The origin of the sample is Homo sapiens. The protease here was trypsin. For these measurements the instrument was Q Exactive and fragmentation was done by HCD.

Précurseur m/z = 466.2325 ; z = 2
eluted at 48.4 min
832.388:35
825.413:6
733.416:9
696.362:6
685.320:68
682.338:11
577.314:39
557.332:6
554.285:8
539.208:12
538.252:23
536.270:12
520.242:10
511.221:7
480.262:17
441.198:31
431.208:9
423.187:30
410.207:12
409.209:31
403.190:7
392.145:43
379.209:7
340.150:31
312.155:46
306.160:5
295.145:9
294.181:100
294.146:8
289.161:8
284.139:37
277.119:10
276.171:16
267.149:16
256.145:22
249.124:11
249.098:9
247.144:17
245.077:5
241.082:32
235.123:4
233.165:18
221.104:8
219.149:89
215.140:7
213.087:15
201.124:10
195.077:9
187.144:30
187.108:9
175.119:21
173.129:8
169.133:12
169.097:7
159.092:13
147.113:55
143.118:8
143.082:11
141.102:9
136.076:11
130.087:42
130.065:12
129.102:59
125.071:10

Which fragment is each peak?
147.113 [y1]; 294.181 [y2]; 409.209 [y3]; 538.252 [y4]; 685.320 [y5]; 832.388 [y6]; 247.144 [b2]; 129.102 [y1-H2O]; 130.087 [y1-NH3]; 276.171 [y2-H2O]; 520.242 [y4-H2O]; 219.149 [a2]; 392.145 [internal-FEN[Deamidated]]

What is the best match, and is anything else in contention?
VFFEN[Deamidated]FK (near certain)

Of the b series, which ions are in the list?
b2.